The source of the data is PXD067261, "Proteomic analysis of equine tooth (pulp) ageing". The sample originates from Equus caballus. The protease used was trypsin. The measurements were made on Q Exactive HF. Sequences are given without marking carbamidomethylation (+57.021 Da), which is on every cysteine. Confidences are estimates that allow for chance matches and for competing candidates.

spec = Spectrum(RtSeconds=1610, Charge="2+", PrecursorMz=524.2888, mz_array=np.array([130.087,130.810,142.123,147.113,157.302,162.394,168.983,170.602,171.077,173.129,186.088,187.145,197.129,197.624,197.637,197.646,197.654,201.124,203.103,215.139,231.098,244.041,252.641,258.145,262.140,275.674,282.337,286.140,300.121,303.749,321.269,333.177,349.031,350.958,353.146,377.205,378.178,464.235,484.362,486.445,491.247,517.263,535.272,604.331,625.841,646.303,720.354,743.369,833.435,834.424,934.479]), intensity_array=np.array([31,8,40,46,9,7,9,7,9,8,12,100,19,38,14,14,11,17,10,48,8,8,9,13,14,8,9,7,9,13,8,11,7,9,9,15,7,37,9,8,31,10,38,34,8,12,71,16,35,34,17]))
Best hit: ITIGQASTEK (prob. 99%)
Mods: none; Elemental formula: C44H78N12O17; Mass error: +2.2 ppm; Intensity explained: 53%; Bond coverage: 7 of 9; Source protein: C-1-tetrahydrofolate synthase, cytoplasmic (MTHFD1, A0A9L0SVF2); Taxon: Equus caballus; Precursor neutral mass: 1046.563 Da; Residues whose order the peaks leave open: G4-Q5, T8-E9
What each peak is: 130.09 y1-NH3, 147.11 y1, 186.09 int GQ, 187.15 a2, 197.13 b2-H2O, 203.10 int TE-CO, 215.14 b2, 231.10 int TE, 258.15 y2-H2O, 377.21 y3, 464.24 y4, 517.26 y5-H2O, 535.27 y5, 646.30 y6-NH3, 720.35 y7, 833.44 y8, 934.48 y9